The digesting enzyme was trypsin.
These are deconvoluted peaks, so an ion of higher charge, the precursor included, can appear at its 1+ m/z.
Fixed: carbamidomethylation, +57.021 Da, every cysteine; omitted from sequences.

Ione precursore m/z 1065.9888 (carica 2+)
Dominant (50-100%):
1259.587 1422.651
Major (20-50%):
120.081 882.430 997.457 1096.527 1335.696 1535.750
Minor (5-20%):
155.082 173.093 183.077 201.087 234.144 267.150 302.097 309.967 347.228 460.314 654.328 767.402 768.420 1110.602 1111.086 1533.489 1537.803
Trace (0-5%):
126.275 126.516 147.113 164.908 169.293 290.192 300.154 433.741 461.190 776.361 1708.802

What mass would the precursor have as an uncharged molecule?
Subtract 1.00728 from the m/z and multiply the result by 2: 2129.963 Da.

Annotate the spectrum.
y6 = 767.402 | y7 +D = 882.430 | y8 +D = 997.457 | y9 +V = 1096.527 | y10 +Y = 1259.587 | y11 +Y = 1422.651 | a2 = 267.150 | internal GEL = 300.154 | internal DGE = 302.097 | imm F = 120.081

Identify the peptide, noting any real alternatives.
#1 FFDGELYYVDDLSTYQR [high, 99%]

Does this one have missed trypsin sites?
No site was missed.

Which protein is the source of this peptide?
Prostamide/prostaglandin F synthase (LOC113507591, A0A7E5X1E3, Trichoplusia ni), residues 127 to 143.